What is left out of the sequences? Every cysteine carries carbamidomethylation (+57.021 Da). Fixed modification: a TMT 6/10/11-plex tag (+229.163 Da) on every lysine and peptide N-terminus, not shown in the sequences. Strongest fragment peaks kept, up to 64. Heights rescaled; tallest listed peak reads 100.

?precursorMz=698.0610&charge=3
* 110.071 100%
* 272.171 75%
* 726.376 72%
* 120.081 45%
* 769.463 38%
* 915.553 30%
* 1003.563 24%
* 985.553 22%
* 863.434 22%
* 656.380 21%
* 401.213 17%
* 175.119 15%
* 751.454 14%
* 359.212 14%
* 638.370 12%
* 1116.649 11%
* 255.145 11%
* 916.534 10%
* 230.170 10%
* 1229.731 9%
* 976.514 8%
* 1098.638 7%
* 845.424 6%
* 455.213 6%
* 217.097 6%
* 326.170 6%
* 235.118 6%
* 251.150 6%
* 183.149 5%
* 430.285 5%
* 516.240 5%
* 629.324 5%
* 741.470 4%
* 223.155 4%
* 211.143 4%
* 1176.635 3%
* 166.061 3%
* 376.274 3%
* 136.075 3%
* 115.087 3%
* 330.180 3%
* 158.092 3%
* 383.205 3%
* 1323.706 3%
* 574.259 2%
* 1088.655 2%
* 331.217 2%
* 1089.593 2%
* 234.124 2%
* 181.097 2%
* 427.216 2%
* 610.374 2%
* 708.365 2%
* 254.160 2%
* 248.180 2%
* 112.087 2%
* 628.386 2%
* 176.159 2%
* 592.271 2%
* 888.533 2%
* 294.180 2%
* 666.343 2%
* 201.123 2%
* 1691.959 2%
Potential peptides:
1. EVPTLFSLLHPLDEPR (99%)
Modified residues: only the fixed ones; Share of listed intensity explained: 90%; Backbone bonds with an ion: 13 of 15; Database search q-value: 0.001; Source protein: Uncharacterized protein (NEMVEDRAFT_v1g208177, A7S7Y5); Position in protein: 188-203; Precursor neutral mass: 2091.161 Da; Order not shown by the fragments: V2-T4
Labelled peaks: 110.07 = immonium H | 112.09 = immonium R-NH3 | 120.08 = immonium F | 158.09 = y(1)-NH3 | 175.12 = y(1) | 183.15 = internal-PL-CO | 201.12 = internal-SL | 211.14 = internal-PL | 223.16 = internal-LH-CO | 230.17 = intact tag | 235.12 = internal-HP | 251.15 = internal-LH | 254.16 = y(2)-H2O | 255.15 = y(2)-NH3 | 272.17 = y(2) | 326.17 = internal-PLD | 331.22 = a(1) | 359.21 = b(1) | 383.21 = y(3)-H2O | 401.21 = y(3) | 430.29 = a(2) | 455.21 = internal-PLDE | 516.24 = y(4) | 628.39 = a(4) | 629.32 = y(5) | 638.37 = b(4)-H2O | 656.38 = b(4) | 708.37 = y(6)-H2O | 726.38 = y(6) | 741.47 = a(5) | 751.45 = b(5)-H2O | 769.46 = b(5) | 845.42 = y(7)-H2O | 863.43 = y(7) | 888.53 = a(6) | 916.53 = b(6) | 976.51 = y(8) | 985.55 = b(7)-H2O | 1003.56 = b(7) | 1088.66 = a(8) | 1089.59 = y(9) | 1098.64 = b(8)-H2O | 1116.65 = b(8) | 1176.64 = y(10) | 1229.73 = b(9) | 1323.71 = y(11) | 1691.96 = b(13)

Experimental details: Biological source: Nematostella vectensis. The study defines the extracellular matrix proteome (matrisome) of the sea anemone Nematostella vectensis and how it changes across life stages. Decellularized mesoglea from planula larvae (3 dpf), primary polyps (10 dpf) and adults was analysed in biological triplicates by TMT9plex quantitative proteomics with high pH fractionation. The enzyme used for digestion was trypsin. The instrument in this experiment was Q Exactive.